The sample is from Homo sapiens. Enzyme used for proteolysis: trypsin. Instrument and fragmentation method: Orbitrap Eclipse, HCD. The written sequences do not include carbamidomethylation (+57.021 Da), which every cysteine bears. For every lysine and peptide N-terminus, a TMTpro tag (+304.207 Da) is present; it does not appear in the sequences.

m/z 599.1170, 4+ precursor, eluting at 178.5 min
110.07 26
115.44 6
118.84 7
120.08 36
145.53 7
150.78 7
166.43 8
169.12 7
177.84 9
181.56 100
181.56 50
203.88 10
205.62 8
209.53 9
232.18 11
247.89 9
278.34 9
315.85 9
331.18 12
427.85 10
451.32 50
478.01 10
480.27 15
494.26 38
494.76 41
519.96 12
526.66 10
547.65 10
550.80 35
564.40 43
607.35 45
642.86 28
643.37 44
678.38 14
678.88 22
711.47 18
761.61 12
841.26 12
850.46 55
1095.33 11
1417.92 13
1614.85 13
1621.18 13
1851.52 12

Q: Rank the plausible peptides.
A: SSSGLNHILAALTIFLK
Estimated probability: 99%

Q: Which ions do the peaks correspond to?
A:
immonium H	110.07
immonium F	120.08
y1	451.32
b7^2	494.26
b7^2+i	494.76
b8^2	550.80
y2	564.40
b9^2	607.35
b10^2	642.86
b11^2	678.38
b11^2+i	678.88
y3	711.47
b6	850.46

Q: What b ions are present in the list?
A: b6, b7, b8, b9, b10 and b11.

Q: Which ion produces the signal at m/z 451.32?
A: The ion y1 accounts for m/z 451.32: the last residue (K), charge 1+.

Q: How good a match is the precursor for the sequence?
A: +2.1 ppm, based on a calculated m/z of 599.1158.